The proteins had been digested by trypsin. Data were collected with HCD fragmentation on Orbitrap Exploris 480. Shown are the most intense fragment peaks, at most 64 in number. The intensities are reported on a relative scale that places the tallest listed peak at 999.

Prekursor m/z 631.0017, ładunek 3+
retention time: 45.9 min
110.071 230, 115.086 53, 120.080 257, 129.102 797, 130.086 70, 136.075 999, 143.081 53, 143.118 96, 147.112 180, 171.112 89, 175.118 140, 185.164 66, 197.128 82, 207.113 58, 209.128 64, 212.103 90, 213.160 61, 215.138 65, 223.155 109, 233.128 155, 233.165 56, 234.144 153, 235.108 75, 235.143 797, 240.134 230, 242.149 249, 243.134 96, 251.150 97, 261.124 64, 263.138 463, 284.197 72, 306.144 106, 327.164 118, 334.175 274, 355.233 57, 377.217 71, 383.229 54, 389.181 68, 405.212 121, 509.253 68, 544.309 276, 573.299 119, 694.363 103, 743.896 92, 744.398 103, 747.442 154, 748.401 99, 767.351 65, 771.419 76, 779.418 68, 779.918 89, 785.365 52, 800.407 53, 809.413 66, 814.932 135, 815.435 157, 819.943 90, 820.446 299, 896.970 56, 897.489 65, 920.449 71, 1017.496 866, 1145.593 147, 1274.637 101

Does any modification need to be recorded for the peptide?
No, none to report.

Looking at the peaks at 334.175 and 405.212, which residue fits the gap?
A gap of 71.037 fits alanine (A), residue mass 71.037.

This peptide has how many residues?
The peptide has 18 residues.

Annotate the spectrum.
{"y_1": 147.11, "y_2": 234.14, "y_5": 544.31, "y_7": 748.40, "y_9": 920.45, "y_10": 1017.50, "y_10 2+": 509.25, "y_11": 1145.59, "y_11 2+": 573.30, "y_12": 1274.64, "y_13 2+": 694.36, "y_14 2+": 743.90, "y_15 2+": 779.42, "y_16 2+": 814.93, "b_2": 263.14, "b_3": 334.18, "b_4": 405.21, "y_1-H2O": 129.10, "y_1-NH3": 130.09, "a_2": 235.14, "a_4": 377.22, "AA-CO internal": 115.09, "AA internal": 143.08, "AV-CO internal": 143.12, "AV internal": 171.11, "VL-CO internal": 185.16, "YA-CO internal": 207.11, "PN internal": 212.10, "VL internal": 213.16, "LE-CO internal": 215.14, "YA internal": 235.11, "AAV internal": 242.15, "LE internal": 243.13, "AVL internal": 284.20, "YAA internal": 306.14, "AAVL internal": 355.23, "imm. F": 120.08, "imm. Y": 136.08, "y_14 2+ M+1": 744.40, "y_15 2+ M+1": 779.92, "y_16 2+ M+1": 815.44}

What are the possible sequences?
{"VYAAVLEKPGDGFPNVSK": "99%"}

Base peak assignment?
m/z 136.075 is imm. Y: the immonium ion of tyrosine.

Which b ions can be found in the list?
b2, b3 and b4.